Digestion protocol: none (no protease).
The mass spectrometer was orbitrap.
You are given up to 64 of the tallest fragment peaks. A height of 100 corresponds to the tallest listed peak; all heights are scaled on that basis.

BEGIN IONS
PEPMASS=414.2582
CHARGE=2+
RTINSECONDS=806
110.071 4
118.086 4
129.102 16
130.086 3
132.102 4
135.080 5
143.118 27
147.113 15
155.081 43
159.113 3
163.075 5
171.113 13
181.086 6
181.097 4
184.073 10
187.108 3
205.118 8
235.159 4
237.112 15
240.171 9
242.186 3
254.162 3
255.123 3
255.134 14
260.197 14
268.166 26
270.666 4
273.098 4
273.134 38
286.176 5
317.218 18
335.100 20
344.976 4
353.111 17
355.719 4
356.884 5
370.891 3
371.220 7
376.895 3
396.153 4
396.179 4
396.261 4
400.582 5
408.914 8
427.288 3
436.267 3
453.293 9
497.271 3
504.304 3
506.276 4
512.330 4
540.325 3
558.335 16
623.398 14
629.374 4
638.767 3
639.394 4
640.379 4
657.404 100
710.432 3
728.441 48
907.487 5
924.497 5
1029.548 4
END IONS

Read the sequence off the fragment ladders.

The uncharged mass of the precursor at m/z 414.2582 (2+) is 826.502 Da.

y series | from C-terminus | start H2O + H+ (19.018):
y1 118.086: +99.068 = V
y2 205.118: +87.032 = S
y? 657.404: +452.286 = an unresolved gap
y? 728.441: +71.037 = A
Subtracting the last y ion from MH+: 99.07 = V

For the b series, read from the N-terminus and start from a proton (1.007):
b2 171.113: +170.106 = a gap (could be A + V, or G + L/I, in either order)
b3 268.166: +97.053 = P
b? 623.398: +355.232 = an unresolved gap
b? 710.432: +87.034 = S
The gap from the last b ion to the whole peptide (MH+, less water) is 99.07, which corresponds to V

Result: VAP(355.232 Da)SV, incomplete where a mass is shown.

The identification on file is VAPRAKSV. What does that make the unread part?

The gap of 355.232 is RAK, calculated 355.233.
Whole peptide: calculated 826.502 Da, measured 826.502.

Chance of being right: 0.99
Peaks accounted for:
118.086 → y(1)
143.118 → a(2)
171.113 → b(2)
187.108 → y(2)-H2O
205.118 → y(2)
240.171 → a(3)
254.162 → internal PR
268.166 → b(3)
355.719 → b(7)²⁺
453.293 → internal PRAK
540.325 → internal PRAKS
623.398 → b(6)
639.394 → y(6)-H2O
640.379 → y(6)-NH3
657.404 → y(6)
710.432 → b(7)
728.441 → y(7)